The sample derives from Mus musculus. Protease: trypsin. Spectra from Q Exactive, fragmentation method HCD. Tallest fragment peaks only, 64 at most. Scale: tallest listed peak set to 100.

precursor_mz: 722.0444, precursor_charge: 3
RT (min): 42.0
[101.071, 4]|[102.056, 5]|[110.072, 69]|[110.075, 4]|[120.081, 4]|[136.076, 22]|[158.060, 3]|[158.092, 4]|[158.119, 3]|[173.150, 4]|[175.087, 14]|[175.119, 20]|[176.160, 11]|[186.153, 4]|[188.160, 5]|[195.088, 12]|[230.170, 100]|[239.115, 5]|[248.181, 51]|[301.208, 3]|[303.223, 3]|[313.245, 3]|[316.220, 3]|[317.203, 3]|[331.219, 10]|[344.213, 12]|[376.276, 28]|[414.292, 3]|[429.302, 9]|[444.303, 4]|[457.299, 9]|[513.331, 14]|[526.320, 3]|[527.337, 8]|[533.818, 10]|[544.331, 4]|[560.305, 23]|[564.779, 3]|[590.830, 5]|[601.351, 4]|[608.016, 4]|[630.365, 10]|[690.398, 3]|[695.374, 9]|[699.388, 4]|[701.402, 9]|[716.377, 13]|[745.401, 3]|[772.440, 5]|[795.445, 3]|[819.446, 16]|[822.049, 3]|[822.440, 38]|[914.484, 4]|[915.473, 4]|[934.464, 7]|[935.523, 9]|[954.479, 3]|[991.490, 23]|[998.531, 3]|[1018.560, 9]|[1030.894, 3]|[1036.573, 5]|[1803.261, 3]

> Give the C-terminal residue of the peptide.
That is glutamate (E).

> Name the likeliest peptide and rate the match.
(+229.16)-NICYVITHGDAK(+229.16)DQE, secure

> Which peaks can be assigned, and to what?
* 819.446 = y5
* 934.464 = y6 +D
* 991.490 = y7 +G
* 564.779 = y8++ +H
* 344.213 = b1 +(+229.16)-N
* 457.299 = b2 +I
* 560.305 = b3 +C
* 822.440 = b5 +YV
* 935.523 = b6 +I
* 1036.573 = b7 +T
* 1018.560 = b7-H2O
* 316.220 = a1
* 429.302 = a2
* 544.331 = DAK(+229.16) internal
* 601.351 = K(+229.16)DQ internal
* 101.071 = immonium Q
* 102.056 = immonium E
* 110.072 = immonium H
* 136.076 = immonium Y
* 230.170 = intact tag

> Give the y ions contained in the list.
y5, y6, y7 and y8.

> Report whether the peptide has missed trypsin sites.
Missed cleavages: 1; C-terminal to K12.

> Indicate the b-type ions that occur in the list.
b1, b2, b3, b5, b6 and b7.